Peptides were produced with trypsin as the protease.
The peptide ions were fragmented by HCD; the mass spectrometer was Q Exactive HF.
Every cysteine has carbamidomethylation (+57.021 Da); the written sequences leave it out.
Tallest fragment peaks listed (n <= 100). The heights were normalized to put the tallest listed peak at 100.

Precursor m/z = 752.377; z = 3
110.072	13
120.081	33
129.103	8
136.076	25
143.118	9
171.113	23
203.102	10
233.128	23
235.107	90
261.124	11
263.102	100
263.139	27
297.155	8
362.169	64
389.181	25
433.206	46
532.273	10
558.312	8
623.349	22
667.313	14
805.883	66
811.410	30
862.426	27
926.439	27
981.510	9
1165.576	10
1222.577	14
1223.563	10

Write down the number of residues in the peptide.
It has 21 residues.

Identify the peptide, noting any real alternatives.
DFVAVLPYQGPAAN[Deamidated]GMPELHK
Confidence in the match: 98%
Alternatives: -

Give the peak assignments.
imm H = 110.07 | imm F = 120.08 | y(1)-H2O = 129.10 | imm Y = 136.08 | int(VA-CO) = 143.12 | int(VA) = 171.11 | int(PY-CO) = 233.13 | a(2) = 235.11 | int(PY) = 261.12 | b(2) = 263.10 | int(GPAA) = 297.16 | b(3) = 362.17 | int(PYQ) = 389.18 | b(4) = 433.21 | b(5) = 532.27 | y(5) = 623.35 | y(13)-NH3^2+ = 667.31 | y(15)^2+ = 805.88 | y(7) = 811.41 | y(16)^2+ = 862.43 | y(8) = 926.44 | y(11) = 1165.58 | y(12) = 1222.58

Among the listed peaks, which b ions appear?
b2, b3, b4 and b5.

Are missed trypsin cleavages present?
Missed sites: 0.

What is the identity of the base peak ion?
Peak m/z 263.102 -> b(2): the first 2 residues (DF), charge 1+.